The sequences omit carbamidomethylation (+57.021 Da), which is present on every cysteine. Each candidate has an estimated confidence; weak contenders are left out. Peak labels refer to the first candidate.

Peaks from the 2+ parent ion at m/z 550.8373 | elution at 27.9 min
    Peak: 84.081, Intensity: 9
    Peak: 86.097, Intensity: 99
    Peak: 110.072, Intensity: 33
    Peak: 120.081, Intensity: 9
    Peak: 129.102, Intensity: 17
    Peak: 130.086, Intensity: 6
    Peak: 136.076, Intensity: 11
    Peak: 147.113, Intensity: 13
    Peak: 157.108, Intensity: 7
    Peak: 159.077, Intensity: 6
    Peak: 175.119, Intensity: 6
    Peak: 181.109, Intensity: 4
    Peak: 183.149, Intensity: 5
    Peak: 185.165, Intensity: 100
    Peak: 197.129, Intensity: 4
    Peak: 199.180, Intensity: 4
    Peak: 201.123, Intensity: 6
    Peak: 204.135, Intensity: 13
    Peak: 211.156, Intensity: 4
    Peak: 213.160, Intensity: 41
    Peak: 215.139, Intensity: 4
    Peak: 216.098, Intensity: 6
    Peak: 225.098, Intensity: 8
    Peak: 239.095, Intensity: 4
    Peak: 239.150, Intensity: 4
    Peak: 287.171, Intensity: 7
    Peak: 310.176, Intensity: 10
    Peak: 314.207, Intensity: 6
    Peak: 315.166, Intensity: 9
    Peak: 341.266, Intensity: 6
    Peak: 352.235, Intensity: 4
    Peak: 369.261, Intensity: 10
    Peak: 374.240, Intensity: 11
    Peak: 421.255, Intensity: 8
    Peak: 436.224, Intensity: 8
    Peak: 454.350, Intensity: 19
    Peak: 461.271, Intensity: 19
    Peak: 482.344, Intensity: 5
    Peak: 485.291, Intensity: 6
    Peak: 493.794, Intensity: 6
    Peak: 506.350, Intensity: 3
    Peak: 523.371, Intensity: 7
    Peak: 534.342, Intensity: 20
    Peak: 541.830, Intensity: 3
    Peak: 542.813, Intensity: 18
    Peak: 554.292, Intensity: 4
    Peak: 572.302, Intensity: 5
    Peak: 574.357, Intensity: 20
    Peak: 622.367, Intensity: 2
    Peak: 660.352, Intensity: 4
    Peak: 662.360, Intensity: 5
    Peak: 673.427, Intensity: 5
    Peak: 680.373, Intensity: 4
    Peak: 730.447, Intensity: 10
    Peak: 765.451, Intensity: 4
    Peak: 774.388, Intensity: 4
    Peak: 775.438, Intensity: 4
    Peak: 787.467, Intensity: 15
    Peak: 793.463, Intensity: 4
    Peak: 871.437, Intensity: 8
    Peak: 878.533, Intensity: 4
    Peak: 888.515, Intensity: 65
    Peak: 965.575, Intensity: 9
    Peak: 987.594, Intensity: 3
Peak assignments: Imm-K-NH3 (84.081); Imm-L/I (86.097); y1-H2O (129.102); y1-NH3 (130.086); y1 (147.113); TG internal (159.077); a2 (185.165); VT internal (201.123); y2 (204.135); b2 (213.160); TGG internal (216.098); b3 (314.207); VTGG internal (315.166); y4 (374.240); y5 (461.271); y11-H2O 2+ (485.291); p-H2O 2+ (541.830); y6 (574.357); y7 (673.427); y8 (730.447); y9 (787.467); y10 (888.515)
Peptide: LVTGGVISGIGK - confident, 99%
Bonds covered: 9 of 11
Neutral mass: 1099.660 Da
Stretches of unproven order: L1-V2, G9-I10

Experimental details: Sample origin: Homo sapiens. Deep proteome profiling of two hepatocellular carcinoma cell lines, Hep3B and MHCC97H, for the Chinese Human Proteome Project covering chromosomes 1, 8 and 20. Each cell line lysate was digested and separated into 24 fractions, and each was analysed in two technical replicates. Conditions of this sample: run type: fraction series; strain: Hep3B; material: cells; health: hepatocellular carcinoma; method: Q Exactive, data-dependent LC-MS/MS; fraction: fraction 13. Fragmentation = HCD.